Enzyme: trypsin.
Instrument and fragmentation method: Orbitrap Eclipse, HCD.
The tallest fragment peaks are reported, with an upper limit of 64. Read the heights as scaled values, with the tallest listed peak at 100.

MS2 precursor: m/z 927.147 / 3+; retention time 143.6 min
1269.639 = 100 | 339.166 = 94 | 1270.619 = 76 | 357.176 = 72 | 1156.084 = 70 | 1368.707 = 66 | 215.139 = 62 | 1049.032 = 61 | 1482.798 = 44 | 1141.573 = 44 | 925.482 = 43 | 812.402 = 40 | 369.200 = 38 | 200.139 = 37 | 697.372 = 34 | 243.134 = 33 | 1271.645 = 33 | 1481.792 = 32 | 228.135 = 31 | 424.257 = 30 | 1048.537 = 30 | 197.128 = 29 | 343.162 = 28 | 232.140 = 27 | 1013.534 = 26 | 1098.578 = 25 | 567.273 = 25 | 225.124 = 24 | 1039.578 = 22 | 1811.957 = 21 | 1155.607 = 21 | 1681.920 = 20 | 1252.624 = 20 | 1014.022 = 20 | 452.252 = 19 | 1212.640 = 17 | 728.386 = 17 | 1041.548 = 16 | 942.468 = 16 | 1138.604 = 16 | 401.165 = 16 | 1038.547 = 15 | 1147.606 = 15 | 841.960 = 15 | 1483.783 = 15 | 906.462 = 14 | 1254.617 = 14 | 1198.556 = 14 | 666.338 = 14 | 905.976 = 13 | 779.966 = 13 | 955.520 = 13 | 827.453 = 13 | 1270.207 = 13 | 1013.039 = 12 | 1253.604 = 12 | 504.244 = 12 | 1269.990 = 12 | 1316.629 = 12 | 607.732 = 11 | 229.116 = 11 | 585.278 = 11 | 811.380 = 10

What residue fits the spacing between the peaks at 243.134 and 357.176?
Observed 114.042, residue mass 114.043, matched to asparagine (N).

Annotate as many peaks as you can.
1269.639 (y11); 339.166 (b3-18); 357.176 (b3); 1368.707 (y12); 215.139 (a2); 1049.032 (y19^2 isotope); 1482.798 (y13 isotope); 1141.573 (y10); 925.482 (y8); 812.402 (y7); 369.200 (y3); 200.139 (int(LN-28)); 697.372 (y6); 243.134 (b2); 1481.792 (y13); 228.135 (int(LN)); 1048.537 (y19^2); 343.162 (int(NID)); 232.140 (y2); 1013.534 (y18^2 isotope); 567.273 (b5-18); 225.124 (b2-18); 1155.607 (y21^2); 1681.920 (y15); 1252.624 (y11-17); 452.252 (b4-18); 401.165 (int(DVAD)); 666.338 (b6-18); 905.976 (y16^2); 955.520 (y17^2); 1013.039 (y18^2); 229.116 (int(ID)); 585.278 (b5)

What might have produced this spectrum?
1) ELNIDVADVESLLVQCILDNTIHGR, 99%

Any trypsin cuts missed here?
It has none.

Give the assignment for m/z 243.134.
The peak at m/z 243.134 belongs to b2, i.e. the first 2 residues (EL), charge 1+.